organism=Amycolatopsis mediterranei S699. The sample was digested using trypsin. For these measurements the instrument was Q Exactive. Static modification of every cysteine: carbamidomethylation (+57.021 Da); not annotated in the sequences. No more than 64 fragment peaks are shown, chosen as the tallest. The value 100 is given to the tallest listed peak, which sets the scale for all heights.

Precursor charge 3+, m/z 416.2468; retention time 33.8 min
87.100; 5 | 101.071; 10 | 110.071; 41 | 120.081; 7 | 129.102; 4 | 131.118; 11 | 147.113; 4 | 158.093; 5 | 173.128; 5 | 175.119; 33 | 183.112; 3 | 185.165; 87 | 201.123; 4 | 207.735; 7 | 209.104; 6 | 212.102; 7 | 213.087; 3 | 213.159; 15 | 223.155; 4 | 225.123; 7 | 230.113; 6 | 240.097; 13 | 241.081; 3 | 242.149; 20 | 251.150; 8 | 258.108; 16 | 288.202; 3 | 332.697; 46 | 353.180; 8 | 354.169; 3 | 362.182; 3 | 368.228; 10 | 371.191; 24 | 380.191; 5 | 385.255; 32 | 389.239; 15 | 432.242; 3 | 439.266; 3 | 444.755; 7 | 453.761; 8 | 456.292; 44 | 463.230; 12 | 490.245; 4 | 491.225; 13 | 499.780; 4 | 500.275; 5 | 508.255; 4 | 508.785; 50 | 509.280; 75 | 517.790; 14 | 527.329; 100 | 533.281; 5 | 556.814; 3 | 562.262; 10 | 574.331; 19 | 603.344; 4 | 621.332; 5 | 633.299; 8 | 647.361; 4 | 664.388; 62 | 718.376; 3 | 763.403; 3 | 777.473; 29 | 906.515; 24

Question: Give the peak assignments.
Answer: 175.12 -> y1+ | 288.20 -> y2+ | 385.26 -> y3+ | 456.29 -> y4+ | 527.33 -> y5+ | 664.39 -> y6+ | 332.70 -> y6++ | 777.47 -> y7+ | 389.24 -> y7++ | 906.52 -> y8+ | 453.76 -> y8++ | 517.79 -> y9++ | 574.33 -> y10++ | 213.16 -> b2+ | 158.09 -> y1-NH3+ | 368.23 -> y3-NH3+ | 439.27 -> y4-NH3+ | 647.36 -> y6-NH3+ | 444.76 -> y8-H2O++ | 508.79 -> y9-H2O++ | 509.28 -> y9-NH3++ | 185.17 -> a2+ | 209.10 -> int(HA) | 223.16 -> int(LH-CO) | 230.11 -> int(QE-CO) | 240.10 -> int(QE-H2O) | 242.15 -> int(LQ) | 251.15 -> int(LH) | 258.11 -> int(QE) | 353.18 -> int(LQE-H2O) | 362.18 -> int(ELH-H2O) | 371.19 -> int(LQE) | 380.19 -> int(ELH) | 101.07 -> immonium Q | 110.07 -> immonium H

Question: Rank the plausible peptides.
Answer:
#1 VLQELHAAPIR | near certain, 99%

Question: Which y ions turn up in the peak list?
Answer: y1, y2, y3, y4, y5, y6, y7, y8, y9 and y10.

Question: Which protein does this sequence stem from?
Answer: Inosine 5-monophosphate dehydrogenase (RAM_03950, A0A9R0NRF6), residues 112 to 122.